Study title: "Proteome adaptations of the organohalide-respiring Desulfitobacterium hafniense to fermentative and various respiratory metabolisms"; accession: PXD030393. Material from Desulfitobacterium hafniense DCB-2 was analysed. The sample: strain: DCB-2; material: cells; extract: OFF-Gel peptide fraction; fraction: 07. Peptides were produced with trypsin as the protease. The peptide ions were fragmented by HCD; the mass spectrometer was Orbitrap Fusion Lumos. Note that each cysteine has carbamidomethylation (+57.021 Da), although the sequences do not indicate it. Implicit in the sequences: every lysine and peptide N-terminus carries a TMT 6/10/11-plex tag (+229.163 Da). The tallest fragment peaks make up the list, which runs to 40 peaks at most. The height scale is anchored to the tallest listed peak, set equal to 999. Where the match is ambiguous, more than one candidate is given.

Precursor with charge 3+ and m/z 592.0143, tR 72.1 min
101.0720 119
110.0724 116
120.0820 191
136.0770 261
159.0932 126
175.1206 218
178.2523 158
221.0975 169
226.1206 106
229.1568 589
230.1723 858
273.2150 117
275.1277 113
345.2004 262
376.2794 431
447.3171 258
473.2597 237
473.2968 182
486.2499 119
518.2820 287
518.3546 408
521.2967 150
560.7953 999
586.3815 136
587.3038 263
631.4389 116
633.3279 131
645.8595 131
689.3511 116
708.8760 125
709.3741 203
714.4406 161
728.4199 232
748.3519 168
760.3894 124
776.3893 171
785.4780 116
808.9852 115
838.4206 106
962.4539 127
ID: NSSPITGEQIAAK
Confidence: 0.99
Formula: C71[13C]8H134N18[15N]2O25
Matched intensity: 30%
Bonds covered: 6 of 12
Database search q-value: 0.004
Protein: Helix-turn-helix type 11 domain protein (Dhaf_4253, B8FUI9)
Residues: 16-28
Observed mass: 1773.021 Da
Residues whose order the peaks leave open: N1-S3, P4-I5, T6-Q9
Explained peaks: 101.0720 -> immonium Q | 230.1723 -> whole tag | 376.2794 -> y1 | 447.3171 -> y2 | 518.2820 -> b3 | 518.3546 -> y3 | 631.4389 -> y4 | 728.4199 -> b5